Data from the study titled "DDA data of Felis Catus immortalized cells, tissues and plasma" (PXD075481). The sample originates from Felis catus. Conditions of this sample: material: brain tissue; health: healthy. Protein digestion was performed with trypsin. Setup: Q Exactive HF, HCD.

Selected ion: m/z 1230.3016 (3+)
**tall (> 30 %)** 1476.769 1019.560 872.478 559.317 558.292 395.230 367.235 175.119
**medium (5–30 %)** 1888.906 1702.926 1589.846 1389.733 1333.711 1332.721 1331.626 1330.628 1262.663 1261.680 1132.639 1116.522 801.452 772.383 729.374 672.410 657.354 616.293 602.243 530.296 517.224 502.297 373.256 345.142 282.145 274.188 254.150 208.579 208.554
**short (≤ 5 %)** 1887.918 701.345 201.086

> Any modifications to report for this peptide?
Yes. What should be reported: cyclisation to pyroglutamate on the N-terminus.

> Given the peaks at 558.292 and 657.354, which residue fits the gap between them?
Observed difference: 99.062. Matching residue: valine (V). Residue mass: 99.068.

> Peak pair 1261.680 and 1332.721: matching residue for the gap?
The residue matching the gap of 71.041 is alanine (A), residue mass 71.037.

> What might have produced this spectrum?
[-17.0265]-QAVLYVDSQEAALKESGDVLLSGAEIFAELGEVVR
Posterior probability: 99%
Also possible: none in contention

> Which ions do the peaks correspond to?
ion	m/z
y(1)	175.119
y(2)	274.188
y(3)	373.256
y(4)	502.297
y(5)	559.317
y(6)	672.410
y(7)	801.452
y(8)	872.478
y(9)	1019.560
y(10)	1132.639
y(11)	1261.680
y(12)	1332.721
y(13)	1389.733
y(14)	1476.769
y(15)	1589.846
y(16)	1702.926
b(3)	282.145
b(4)	395.230
b(5)	558.292
b(6)	657.354
b(7)	772.383
b(10)	1116.522
b(18)	1887.918
a(3)	254.150
a(4)	367.235
a(5)	530.296
internal EA	201.086
internal SQE	345.142
b(18) 13C	1888.906

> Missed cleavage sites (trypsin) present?
Yes: after K14 (1 in all).

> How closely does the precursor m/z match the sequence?
Using the theoretical m/z of 1230.3034, one obtains an error of -1.5 ppm.

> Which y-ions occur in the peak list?
y1, y2, y3, y4, y5, y6, y7, y8, y9, y10, y11, y12, y13, y14, y15 and y16.